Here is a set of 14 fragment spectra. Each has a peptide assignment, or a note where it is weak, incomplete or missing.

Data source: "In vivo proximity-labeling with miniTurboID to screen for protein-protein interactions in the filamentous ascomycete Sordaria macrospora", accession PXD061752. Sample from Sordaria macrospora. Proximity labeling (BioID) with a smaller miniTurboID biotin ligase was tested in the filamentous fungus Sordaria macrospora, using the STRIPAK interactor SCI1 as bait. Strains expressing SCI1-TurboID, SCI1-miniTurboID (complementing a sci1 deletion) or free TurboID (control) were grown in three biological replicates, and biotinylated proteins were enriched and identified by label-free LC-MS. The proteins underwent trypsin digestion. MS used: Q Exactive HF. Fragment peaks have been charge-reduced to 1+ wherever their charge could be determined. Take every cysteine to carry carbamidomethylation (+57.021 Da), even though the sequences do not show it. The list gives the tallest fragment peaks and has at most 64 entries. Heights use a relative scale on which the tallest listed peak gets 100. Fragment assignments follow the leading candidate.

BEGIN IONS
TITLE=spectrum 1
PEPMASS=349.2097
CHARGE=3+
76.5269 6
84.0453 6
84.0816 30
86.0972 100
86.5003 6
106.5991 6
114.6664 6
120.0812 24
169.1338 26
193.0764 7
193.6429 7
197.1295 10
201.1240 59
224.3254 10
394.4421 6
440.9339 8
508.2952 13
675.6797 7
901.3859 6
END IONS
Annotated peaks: -
Candidate sequences: no reliable match

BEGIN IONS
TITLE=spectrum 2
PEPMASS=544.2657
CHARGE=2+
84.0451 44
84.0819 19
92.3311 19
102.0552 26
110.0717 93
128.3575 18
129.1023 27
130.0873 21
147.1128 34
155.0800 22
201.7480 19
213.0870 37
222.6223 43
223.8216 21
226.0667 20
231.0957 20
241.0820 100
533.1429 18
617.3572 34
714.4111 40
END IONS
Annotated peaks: -
Candidate sequences: unassigned

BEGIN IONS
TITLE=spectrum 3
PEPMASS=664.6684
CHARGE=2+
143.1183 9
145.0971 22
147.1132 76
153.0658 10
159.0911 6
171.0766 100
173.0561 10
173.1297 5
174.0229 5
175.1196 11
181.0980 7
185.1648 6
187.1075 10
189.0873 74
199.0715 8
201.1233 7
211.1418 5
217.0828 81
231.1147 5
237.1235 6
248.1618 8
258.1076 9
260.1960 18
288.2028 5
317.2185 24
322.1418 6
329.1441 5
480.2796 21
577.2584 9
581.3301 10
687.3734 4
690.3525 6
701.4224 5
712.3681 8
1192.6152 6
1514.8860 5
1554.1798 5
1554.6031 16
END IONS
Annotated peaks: -
Candidate sequences: unassigned

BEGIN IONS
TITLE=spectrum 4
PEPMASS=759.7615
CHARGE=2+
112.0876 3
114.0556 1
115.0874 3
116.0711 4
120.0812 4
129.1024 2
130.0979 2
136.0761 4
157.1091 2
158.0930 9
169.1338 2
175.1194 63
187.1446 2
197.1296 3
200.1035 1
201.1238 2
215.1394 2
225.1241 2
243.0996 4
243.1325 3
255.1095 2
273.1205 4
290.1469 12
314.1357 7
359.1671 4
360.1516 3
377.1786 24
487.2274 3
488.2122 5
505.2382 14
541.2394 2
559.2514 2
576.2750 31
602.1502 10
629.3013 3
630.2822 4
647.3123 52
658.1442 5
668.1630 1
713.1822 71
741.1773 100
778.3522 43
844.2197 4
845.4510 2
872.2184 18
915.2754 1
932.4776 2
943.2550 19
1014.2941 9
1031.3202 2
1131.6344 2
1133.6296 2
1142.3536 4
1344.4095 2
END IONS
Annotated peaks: -
Candidate sequences: not identified

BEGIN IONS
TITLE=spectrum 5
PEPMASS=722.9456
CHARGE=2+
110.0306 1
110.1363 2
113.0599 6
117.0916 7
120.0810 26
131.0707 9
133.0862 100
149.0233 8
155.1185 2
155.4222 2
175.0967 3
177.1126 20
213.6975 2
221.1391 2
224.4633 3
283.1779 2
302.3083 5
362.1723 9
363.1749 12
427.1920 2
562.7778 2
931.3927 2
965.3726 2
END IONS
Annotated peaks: -
Candidate sequences: none found

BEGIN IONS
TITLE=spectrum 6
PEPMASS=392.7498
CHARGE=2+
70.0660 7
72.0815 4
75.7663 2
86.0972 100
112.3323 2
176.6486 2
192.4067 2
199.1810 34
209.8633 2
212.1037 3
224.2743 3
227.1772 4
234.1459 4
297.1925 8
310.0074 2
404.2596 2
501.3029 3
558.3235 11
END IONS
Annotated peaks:
- y2 +SK, 234.1459
- y5 +PGL, 501.3029
- y6 +G, 558.3235
- b2 +LL, 227.1772
- a2, 199.1810
- int(GPG), 212.1037
- imm P, 70.0660
- imm L/I, 86.0972
Candidate sequences:
1. LLGPGLSK, probability 30%
2. other, probability 70%

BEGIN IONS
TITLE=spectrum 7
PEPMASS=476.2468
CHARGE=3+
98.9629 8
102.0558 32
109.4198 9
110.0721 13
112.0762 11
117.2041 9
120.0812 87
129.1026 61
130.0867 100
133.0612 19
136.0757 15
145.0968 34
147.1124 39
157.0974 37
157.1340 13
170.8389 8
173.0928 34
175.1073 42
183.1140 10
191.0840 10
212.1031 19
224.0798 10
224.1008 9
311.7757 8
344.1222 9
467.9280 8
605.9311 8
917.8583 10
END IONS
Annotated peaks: -
Candidate sequences: unidentified

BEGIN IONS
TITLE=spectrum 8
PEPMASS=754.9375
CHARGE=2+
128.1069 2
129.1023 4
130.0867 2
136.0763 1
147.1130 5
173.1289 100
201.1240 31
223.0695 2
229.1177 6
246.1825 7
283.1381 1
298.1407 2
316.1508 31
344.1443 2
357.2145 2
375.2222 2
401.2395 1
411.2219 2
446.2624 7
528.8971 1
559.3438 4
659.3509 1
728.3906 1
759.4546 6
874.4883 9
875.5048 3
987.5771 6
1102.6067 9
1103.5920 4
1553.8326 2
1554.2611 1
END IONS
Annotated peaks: -
Candidate sequences: unknown

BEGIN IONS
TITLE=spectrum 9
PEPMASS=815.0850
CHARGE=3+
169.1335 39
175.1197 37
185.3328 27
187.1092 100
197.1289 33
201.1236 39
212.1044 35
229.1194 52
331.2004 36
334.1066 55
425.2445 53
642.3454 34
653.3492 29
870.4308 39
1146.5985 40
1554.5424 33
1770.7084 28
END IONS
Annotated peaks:
- y3 +SPK, 331.2004
- y6 +PVD, 642.3454
- y8 +NN, 870.4308
- y10 +YL, 1146.5985
- b2 +VS, 187.1092
- int(SMD), 334.1066
- int(DLPV), 425.2445
Candidate sequences:
1. VSMDLPVIDLDVYLNNPVDSPK, probability 60%
2. other, probability 40%

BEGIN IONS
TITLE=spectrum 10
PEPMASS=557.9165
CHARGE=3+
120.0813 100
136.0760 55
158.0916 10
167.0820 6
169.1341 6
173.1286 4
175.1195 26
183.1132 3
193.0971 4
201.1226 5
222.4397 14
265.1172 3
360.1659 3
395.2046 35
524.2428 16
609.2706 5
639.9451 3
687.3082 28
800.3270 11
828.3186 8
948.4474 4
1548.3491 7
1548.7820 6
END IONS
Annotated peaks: -
Candidate sequences: unknown

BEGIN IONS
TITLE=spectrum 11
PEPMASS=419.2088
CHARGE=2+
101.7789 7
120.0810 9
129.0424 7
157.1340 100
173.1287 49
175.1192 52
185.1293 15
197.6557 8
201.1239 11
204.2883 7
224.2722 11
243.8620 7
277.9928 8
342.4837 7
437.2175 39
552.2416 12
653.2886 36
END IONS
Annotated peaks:
- y1 +R, 175.1192
- y3 +FD, 437.2175
- y4 +D, 552.2416
- y5 +T, 653.2886
- b2 +AL, 185.1293
- a2, 157.1340
- imm F, 120.0810
Candidate sequences:
1. ALTDFDR, probability 80%
2. other, probability 20%

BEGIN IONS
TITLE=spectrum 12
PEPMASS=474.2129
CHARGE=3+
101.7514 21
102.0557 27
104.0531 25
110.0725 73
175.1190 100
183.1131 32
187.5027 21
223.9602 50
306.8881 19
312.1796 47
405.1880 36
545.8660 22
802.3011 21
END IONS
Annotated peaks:
- y1 +R, 175.1190
- y2 +H, 312.1796
- y6, 802.3011
- b4, 405.1880
- a2, 183.1131
- imm E, 102.0557
- imm M, 104.0531
- imm H, 110.0725
Candidate sequences:
1. [Gln->pyro-Glu]-QVGHITDDEMHR, probability 75%
2. other, probability 25%

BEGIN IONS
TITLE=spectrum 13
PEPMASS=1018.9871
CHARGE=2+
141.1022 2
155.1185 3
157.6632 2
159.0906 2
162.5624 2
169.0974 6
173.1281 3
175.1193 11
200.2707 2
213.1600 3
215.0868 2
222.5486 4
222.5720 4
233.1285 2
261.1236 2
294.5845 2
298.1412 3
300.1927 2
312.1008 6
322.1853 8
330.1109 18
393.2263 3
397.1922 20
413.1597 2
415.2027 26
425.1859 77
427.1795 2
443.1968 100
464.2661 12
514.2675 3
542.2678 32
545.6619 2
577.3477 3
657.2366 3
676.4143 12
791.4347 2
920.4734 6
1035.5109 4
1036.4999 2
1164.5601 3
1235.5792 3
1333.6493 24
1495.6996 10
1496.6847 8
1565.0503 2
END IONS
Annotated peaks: -
Candidate sequences: unidentified

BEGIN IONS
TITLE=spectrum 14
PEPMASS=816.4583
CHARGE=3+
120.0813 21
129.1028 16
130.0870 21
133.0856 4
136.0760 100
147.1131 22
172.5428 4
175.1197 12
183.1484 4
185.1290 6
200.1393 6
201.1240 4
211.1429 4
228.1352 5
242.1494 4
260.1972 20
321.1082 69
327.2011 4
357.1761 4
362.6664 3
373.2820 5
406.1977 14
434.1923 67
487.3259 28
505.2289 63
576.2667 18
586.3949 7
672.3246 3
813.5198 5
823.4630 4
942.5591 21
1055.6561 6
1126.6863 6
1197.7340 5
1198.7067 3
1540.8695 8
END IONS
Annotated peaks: -
Candidate sequences: unassigned